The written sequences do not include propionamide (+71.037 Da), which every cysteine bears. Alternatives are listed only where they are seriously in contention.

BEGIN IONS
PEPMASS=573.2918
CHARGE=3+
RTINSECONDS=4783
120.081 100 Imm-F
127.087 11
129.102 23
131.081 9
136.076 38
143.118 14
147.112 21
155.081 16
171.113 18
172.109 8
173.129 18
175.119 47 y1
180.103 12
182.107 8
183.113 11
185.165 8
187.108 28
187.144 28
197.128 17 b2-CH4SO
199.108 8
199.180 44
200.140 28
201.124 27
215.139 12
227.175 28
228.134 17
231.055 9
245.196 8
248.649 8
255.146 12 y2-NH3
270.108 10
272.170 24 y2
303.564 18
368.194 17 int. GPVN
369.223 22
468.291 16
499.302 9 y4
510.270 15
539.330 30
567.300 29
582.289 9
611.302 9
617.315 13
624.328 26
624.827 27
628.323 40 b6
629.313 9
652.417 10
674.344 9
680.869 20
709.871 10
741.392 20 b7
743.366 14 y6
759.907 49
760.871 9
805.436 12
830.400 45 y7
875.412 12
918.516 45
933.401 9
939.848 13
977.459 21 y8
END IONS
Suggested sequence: LM[Oxidation]GPVNLFSDENIPR [very strong, 99%]
Mods: oxidation on M2
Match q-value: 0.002
Source protein: MYB binding protein 1a (MYBBP1A, E1BKX3)
Protein positions: 236-250
Taxon: Bos taurus
Order not shown by the fragments: L1-N6, D10-E11, N12-I13

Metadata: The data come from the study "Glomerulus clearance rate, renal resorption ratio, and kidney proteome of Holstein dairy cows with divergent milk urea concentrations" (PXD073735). The sample was sourced from Bos taurus. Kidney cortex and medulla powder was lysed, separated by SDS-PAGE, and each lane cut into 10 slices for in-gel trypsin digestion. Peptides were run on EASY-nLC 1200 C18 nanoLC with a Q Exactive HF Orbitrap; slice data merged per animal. Protease used: trypsin. Acquisition instrument: Q Exactive HF.